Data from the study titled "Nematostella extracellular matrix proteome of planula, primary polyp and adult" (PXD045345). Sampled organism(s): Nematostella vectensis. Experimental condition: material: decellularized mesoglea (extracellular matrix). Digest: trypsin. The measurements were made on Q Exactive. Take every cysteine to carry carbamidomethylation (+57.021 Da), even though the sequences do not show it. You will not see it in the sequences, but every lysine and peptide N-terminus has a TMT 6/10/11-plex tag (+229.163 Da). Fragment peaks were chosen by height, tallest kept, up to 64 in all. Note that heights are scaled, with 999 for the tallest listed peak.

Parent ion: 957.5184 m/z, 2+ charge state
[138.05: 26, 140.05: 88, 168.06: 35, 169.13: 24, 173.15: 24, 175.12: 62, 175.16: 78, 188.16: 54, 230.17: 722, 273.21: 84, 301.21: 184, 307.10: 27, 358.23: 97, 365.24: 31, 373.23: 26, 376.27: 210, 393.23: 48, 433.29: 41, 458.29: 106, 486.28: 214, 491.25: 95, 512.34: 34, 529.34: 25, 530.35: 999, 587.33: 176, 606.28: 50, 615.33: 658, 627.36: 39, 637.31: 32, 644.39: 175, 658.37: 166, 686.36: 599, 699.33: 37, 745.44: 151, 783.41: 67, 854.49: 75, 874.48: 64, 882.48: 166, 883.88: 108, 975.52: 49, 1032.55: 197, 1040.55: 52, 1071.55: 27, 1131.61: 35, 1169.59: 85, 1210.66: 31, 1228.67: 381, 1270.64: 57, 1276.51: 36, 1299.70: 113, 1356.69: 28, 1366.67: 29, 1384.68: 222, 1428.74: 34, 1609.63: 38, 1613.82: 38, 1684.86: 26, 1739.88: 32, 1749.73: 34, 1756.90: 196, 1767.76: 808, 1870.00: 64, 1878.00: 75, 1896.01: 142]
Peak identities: 376.27 = y1 | 433.29 = y2 | 530.35 = y3 | 644.39 = y4 | 745.44 = y5 | 874.48 = y6 | 975.52 = y7 | 1032.55 = y8 | 1131.61 = y9 | 1228.67 = y10 | 1299.70 = y11 | 1428.74 = y12 | 1613.82 = y14 | 301.21 = b1 | 358.23 = b2 | 486.28 = b3 | 615.33 = b4 | 686.36 = b5 | 783.41 = b6 | 882.48 = b7 | 1040.55 = b9 | 1169.59 = b10 | 1270.64 = b11 | 1384.68 = b12 | 512.34 = y3-H2O | 627.36 = y4-NH3 | 1210.66 = y10-H2O | 1366.67 = b12-H2O | 273.21 = a1 | 458.29 = a3 | 587.33 = a4 | 658.37 = a5 | 854.49 = a7 | 1356.69 = a12 | 230.17 = whole tag
Putative peptide: AGQEAPVGTETNPGK - confident, 99%
Modifications: only the fixed ones
Chemical formula: C76[13C]8H138N20[15N]2O28
Calculated mass: 1913.0260 Da
Mass error: -2.0 ppm
Share of listed intensity explained: 73%
Bond coverage: 14 of 14
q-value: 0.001